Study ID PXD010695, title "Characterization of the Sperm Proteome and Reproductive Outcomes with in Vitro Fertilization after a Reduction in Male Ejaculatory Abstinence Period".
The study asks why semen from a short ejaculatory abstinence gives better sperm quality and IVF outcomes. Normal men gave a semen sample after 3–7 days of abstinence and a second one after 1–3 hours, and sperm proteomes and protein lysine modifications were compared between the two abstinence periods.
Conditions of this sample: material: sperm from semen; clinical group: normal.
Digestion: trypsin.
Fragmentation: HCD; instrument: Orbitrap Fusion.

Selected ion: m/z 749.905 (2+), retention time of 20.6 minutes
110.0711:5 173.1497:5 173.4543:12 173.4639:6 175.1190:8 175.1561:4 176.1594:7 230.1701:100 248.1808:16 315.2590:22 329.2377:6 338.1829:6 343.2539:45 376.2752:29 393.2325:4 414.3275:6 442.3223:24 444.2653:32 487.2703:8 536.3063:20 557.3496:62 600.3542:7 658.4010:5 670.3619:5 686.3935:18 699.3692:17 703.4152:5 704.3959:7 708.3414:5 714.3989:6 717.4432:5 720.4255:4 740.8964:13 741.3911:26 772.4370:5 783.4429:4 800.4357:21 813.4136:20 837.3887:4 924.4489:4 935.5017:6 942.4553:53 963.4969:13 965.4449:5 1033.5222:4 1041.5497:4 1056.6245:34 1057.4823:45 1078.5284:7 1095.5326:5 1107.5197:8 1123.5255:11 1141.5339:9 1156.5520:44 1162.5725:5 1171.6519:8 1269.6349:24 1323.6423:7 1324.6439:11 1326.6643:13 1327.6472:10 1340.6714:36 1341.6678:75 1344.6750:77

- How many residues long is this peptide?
  8 residues in total.

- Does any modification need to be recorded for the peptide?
  Yes. Present: a TMT 6/10/11-plex tag on the N-terminus, carbamidomethylation on C7 and a TMT 6/10/11-plex tag on K8.

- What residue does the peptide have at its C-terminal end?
  Lysine (K)

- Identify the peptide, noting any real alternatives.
  [TMT6plex]-LVDENYC[Carbamidomethyl]K[TMT6plex]
Chance of being right: 99%

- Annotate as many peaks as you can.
  intact tag at 230.1701, b(3) at 557.3496, y(5) at 942.4553, b(1) at 343.2539, y(6) at 1057.4823, y(7) at 1156.5520, y(1) at 376.2752, p-NH3 2+ at 741.3911, b(2) at 442.3223, a(1) at 315.2590, b(5) at 800.4357, y(2) at 536.3063, y(4) at 813.4136, b(4) at 686.3935, y(3) at 699.3692, p-H2O 2+ at 740.8964, b(6) at 963.4969, b(7) at 1123.5255, a(6) at 935.5017, a(2) at 414.3275, a(5) at 772.4370, a(4) at 658.4010, a(7) at 1095.5326, y(5)-H2O at 924.4489

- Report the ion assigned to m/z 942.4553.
  m/z 942.4553 is due to y(5), that is, the last 5 residues (ENYCK), charge 1+.

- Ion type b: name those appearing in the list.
  b1, b2, b3, b4, b5, b6 and b7.

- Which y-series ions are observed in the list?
  y1, y2, y3, y4, y5, y6 and y7.